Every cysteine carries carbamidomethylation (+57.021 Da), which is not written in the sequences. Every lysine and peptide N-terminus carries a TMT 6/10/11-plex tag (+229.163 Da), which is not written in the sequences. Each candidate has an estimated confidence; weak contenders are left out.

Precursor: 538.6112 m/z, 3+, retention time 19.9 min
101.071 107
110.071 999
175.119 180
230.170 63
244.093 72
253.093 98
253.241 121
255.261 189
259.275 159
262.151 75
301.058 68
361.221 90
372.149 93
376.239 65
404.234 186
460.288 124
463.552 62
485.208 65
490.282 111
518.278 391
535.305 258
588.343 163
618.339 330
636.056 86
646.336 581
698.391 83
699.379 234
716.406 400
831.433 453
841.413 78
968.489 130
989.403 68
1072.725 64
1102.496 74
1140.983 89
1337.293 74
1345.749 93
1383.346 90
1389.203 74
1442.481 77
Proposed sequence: SSNQHDQQVVSR - firm, 99%
PTMs: only the fixed ones; Chemical formula: C62[13C]4H109N22[15N]O24; Theoretical neutral mass: 1612.8120 Da; Precursor error: -0.2 ppm; Matched intensity: 74%; Cleavages seen: 10 of 11; Source protein: Wiskott-Aldrich syndrome protein family member (MGAL_10B027900, A0A8B6DZU2); Organism: Mytilus galloprovincialis; Neutral mass: 1612.812 Da
Marked peaks: immonium Q = 101.071, immonium H = 110.071, y1 = 175.119, tag ion = 230.170, internal DQ = 244.093, internal HD = 253.093, y2 = 262.151, y3 = 361.221, internal DQQ = 372.149, a2 = 376.239, b2 = 404.234, y4 = 460.288, a3 = 490.282, b3 = 518.278, y5 = 588.343, a4 = 618.339, b4 = 646.336, y6-H2O = 698.391, y6-NH3 = 699.379, y6 = 716.406, y7 = 831.433, y8 = 968.489

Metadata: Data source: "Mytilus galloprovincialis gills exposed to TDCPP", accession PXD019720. The sample was taken from Mytilus galloprovincialis. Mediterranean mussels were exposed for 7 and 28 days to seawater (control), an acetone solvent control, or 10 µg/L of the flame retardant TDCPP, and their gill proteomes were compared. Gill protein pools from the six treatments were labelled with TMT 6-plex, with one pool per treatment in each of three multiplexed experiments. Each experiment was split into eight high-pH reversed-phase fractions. Gill proteins extracted in urea/thiourea/CHAPS, pooled (4 gills), acetone-precipitated, reduced, alkylated, trypsin-digested, TMT6plex-labelled, high-pH reversed-phase fractionated (8 fractions); nanoLC-MS/MS on an LTQ Orbitrap Elite. The sample: run type: fraction series; material: gills; mixed conditions: control, solvent control (acetone) and TDCPP 10 µg/L at 7 and 28 days; extract: high pH reversed-phase peptide fraction; fraction: fraction 7. Protein cleavage by trypsin. Measured on LTQ Orbitrap Elite.